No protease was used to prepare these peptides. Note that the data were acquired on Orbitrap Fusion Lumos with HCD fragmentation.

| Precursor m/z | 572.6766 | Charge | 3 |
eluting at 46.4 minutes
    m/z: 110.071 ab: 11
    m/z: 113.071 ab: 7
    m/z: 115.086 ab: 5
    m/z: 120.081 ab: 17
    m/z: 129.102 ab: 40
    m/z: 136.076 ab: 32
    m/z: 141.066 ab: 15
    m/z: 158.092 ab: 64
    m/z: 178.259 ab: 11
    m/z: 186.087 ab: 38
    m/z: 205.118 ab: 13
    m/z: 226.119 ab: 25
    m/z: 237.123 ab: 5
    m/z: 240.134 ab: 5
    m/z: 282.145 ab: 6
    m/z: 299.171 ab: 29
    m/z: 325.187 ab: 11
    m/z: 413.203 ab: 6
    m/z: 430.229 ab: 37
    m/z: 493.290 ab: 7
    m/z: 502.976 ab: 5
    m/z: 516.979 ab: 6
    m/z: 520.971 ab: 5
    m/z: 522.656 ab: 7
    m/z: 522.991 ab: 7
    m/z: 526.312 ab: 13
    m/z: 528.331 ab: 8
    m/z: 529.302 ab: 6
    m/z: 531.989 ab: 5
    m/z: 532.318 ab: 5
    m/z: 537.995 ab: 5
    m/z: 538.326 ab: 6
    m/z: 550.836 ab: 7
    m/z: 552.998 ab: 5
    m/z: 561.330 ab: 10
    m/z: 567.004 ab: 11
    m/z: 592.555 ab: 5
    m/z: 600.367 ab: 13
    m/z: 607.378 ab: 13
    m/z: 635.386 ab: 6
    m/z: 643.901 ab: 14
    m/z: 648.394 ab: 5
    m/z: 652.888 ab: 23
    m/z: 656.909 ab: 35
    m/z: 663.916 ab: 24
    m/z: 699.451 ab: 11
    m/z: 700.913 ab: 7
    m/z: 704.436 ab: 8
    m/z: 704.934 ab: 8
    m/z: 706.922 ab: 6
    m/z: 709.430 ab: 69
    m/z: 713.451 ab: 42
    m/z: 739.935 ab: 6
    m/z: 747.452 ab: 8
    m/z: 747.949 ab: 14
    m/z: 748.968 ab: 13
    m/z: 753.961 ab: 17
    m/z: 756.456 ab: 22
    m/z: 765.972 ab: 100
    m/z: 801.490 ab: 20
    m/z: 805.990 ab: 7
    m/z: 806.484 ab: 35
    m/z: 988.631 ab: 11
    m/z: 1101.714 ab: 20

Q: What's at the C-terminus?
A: Serine, S.

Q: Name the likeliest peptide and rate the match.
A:
- NALLVRYTKKVPQVS, 0.99

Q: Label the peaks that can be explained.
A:
136.076 → imm(Y)
158.092 → a2
186.087 → b2
205.118 → y2
226.119 → int. PQ
282.145 → b3-NH3
299.171 → b3
325.187 → int. VPQ
413.203 → y4-NH3
430.229 → y4
529.302 → y5
567.004 → p-NH3+++
635.386 → b11-NH3++
643.901 → b11++
652.888 → y11++
700.913 → y12-NH3++
709.430 → y12++
747.452 → b13-H2O++
747.949 → b13-NH3++
756.456 → b13++
765.972 → y13++
801.490 → y14++
805.990 → b14++

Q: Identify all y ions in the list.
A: y2, y4, y5, y11, y12, y13 and y14.

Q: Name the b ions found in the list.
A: b2, b3, b11, b13 and b14.